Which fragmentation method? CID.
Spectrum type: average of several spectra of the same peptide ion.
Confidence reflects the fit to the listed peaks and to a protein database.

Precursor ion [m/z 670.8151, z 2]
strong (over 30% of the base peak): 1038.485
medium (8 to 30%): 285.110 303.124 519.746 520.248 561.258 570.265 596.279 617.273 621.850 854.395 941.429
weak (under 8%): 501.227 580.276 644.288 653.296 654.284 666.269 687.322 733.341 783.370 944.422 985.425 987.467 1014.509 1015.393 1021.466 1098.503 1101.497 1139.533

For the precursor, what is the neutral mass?
1339.616 Da = 2 × (m/z − 1.00728).

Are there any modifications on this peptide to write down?
No, none to report.

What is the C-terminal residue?
Arginine (R).

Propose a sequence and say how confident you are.
NSTPSANPAYYR 99%

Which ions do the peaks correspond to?
285.110 -> b3-H2O, 303.124 -> b3, 501.227 -> y3, 519.746 -> y9²⁺, 520.248 -> y9²⁺ isotope, 561.258 -> y10-H2O²⁺, 570.265 -> y10²⁺, 654.284 -> b7-H2O, 783.370 -> y6, 854.395 -> y7, 941.429 -> y8, 985.425 -> b10-H2O, 1021.466 -> y9-NH3, 1038.485 -> y9, 1139.533 -> y10

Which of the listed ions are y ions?
y3, y6, y7, y8, y9 and y10.

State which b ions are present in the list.
b3.

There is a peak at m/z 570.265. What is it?
At m/z 570.265 the ion is y10²⁺, which denotes the last 10 residues (TPSANPAYYR), charge 2+.